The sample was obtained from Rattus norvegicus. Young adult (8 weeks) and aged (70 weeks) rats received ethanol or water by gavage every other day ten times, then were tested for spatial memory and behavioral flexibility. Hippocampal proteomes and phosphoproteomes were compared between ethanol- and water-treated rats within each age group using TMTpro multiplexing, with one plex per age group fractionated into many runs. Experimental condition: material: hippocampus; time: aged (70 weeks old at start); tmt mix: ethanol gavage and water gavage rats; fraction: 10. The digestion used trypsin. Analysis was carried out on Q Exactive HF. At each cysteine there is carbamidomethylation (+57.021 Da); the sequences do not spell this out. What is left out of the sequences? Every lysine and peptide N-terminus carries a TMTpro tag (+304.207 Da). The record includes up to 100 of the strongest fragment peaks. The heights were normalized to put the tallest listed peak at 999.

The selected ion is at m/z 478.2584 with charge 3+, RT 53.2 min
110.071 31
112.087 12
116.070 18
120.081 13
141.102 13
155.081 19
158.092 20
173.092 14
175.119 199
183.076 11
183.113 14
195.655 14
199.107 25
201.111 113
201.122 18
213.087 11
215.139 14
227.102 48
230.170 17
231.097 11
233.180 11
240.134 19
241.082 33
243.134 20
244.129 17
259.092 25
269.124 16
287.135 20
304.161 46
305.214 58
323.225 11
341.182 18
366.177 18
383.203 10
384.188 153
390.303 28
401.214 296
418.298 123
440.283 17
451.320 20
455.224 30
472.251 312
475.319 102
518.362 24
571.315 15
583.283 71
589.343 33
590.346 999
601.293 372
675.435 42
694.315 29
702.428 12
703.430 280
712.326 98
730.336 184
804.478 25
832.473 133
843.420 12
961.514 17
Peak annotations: y1 (175.119), y2 (304.161), y3 (401.214), y3++ (201.111), y4 (472.251), y5 (601.293), y6 (730.336), y7 (843.420), b1 (418.298), b2 (475.319), b3 (590.346), b4 (703.430), b5 (832.473), b6 (961.514), y1-NH3 (158.092), y2-NH3 (287.135), y3-H2O (383.203), y3-NH3 (384.188), y4-NH3 (455.224), y5-H2O (583.283), y6-H2O (712.326), a1 (390.303), a4 (675.435), a5 (804.478), internal PE-CO (199.107), internal LE-CO (215.139), internal PE (227.102), internal EE-CO (231.097), internal EE-H2O (241.082), internal LE (243.134), internal EE (259.092), imm R-NH3 (112.087), whole tag (305.214)
Sequences that fit:
  LGDLEEAPER, near certain, 99%
Elemental formula: C55[13C]7H102N14[15N]2O22
Precursor error: +0.2 ppm
Explained intensity: 90%
Cleavages seen: 9 of 9
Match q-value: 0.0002
Source protein: Sodium-dependent phosphate transporter 1 (Slc20a1, Q9JJP0)
Protein positions: 324-333
Protein's organism: Rattus norvegicus
Neutral mass: 1431.753 Da
Order not fixed by the main ion series: none